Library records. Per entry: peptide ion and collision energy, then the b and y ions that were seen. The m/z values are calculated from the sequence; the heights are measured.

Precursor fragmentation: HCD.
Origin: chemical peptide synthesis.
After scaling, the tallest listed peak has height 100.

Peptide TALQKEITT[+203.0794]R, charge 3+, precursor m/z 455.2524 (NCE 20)
173.0921	36	b2
286.1761	3	b3
336.1898	3	b6²⁺
392.7318	2	b7²⁺
414.2347	2	b4
475.7613	5	y6²⁺
479.2460	2	y2
539.7906	12	y7²⁺
580.2937	14	y3
596.3326	100	y8²⁺
631.8512	17	y9²⁺
671.3723	7	b6
693.3777	3	y4
784.4564	2	b7
822.4203	2	y5
950.5153	1	y6

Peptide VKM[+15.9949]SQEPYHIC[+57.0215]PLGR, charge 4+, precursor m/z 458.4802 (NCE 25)
175.1190	2	y1
221.6423	2	y4²⁺
228.1707	3	b2
232.1404	8	y2
295.6520	6	b5²⁺
345.2245	3	y3
360.1733	12	b6²⁺
371.5272	13	y9³⁺
426.7291	21	y7²⁺
442.2773	26	y4
508.2607	7	y8²⁺
556.7871	100	y9²⁺
558.7607	2	b9²⁺
577.9484	44	y14³⁺
590.2966	7	b5
602.3079	15	y5
621.3084	11	y10²⁺
695.3181	9	b11²⁺
715.3920	10	y6
719.3392	3	b6
852.4509	3	y7

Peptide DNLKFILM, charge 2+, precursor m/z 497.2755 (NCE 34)
150.0583	100	y1
230.0771	36	b2
263.1424	31	y2
343.1612	22	b3
471.2562	16	b4
618.3246	52	b5
651.3898	10	y5
731.4086	65	b6
764.4739	5	y6
844.4927	10	b7

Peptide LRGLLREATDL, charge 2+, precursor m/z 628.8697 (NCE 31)
132.1019	2	y1
247.1288	4	y2
270.1924	4	b2
355.2452	3	b6²⁺
419.7665	4	b7²⁺
455.2851	3	b8²⁺
505.8089	3	b9²⁺
553.3820	2	b5
563.3224	65	b10²⁺
572.3276	100	y10²⁺
817.4414	2	y7
987.5469	15	y9

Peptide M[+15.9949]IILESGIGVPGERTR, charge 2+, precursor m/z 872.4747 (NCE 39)
175.1190	100	y1
261.1267	82	b2
374.2108	82	b3
432.2677	32	y3
436.2408	16	y8²⁺
521.2936	16	y10²⁺
564.8096	48	y11²⁺
629.3309	14	y12²⁺
685.8730	20	y13²⁺
715.3846	73	y6
742.4150	39	y14²⁺
798.9570	39	y15²⁺
871.4744	43	y8
1041.5800	25	y10
1128.6119	36	y11
1257.6545	25	y12
1370.7386	23	y13

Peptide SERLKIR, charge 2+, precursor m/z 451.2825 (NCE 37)
175.1190	100	y1
217.0819	16	b2
288.2030	12	y2
343.2452	21	y5²⁺
364.2267	3	b6²⁺
373.1830	15	b3
407.7665	4	y6²⁺
416.2980	18	y3
486.2671	4	b4
529.3820	34	y4
614.3621	35	b5
727.4461	8	b6